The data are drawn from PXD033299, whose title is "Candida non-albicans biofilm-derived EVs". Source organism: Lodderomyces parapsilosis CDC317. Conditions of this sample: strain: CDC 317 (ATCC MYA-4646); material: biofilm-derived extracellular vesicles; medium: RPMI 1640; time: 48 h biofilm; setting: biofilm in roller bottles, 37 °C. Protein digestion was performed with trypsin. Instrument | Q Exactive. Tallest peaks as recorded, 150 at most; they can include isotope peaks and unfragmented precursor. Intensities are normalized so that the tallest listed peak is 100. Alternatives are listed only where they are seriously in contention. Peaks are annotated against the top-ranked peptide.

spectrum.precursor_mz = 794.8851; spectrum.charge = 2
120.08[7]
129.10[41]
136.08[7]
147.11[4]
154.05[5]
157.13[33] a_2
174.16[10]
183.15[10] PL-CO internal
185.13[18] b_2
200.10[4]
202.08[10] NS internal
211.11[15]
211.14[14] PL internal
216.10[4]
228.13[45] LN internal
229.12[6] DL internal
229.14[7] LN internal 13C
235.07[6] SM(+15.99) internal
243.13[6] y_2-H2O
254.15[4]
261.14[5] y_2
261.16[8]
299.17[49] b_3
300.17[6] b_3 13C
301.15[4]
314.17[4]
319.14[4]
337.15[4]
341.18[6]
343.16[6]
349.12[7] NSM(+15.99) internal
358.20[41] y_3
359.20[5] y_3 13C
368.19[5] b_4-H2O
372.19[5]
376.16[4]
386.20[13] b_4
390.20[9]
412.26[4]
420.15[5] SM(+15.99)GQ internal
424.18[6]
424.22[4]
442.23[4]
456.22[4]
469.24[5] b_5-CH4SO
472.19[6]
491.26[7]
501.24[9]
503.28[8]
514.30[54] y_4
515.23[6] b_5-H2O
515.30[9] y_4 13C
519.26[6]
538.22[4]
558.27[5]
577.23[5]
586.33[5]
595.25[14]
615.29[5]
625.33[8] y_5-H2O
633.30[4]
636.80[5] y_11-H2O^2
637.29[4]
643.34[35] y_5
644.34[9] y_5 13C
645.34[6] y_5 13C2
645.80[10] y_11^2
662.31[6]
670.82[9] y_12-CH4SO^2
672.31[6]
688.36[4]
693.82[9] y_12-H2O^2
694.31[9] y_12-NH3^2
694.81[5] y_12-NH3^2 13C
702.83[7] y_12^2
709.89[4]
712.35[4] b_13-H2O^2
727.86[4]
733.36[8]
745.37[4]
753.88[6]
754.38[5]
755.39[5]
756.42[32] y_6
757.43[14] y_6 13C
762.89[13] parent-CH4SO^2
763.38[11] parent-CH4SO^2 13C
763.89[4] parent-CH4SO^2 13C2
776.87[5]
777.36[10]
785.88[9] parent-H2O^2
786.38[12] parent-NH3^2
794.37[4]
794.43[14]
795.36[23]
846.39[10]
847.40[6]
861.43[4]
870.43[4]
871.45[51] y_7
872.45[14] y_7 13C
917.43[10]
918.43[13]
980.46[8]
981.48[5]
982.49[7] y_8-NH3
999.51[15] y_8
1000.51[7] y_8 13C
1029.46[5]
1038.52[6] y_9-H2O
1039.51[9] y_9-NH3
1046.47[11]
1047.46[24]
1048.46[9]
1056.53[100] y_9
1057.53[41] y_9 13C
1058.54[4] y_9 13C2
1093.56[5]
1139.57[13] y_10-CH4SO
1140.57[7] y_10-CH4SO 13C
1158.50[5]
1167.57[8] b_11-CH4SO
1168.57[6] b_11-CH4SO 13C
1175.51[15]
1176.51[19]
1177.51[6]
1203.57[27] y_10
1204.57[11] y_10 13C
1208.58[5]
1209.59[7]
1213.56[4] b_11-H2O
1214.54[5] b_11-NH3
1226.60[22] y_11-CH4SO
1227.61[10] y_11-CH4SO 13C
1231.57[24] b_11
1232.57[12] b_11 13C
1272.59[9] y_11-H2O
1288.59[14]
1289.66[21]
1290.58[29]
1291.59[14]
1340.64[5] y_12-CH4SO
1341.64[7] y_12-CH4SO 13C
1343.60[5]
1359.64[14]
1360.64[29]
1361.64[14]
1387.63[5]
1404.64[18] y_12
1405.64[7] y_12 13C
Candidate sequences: {"ALNSM(+15.99)GQDLERPLE": "confident, 99%"}
Modified residues: oxidation on M5 | Theoretical neutral mass: 1587.7563 Da | Bond coverage: 11 of 13 | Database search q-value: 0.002 | Source protein: Desmoglein-1 (DSG1, Q02413) | Protein's organism: Homo sapiens | Stretches of unproven order: A1-L2, L13-E14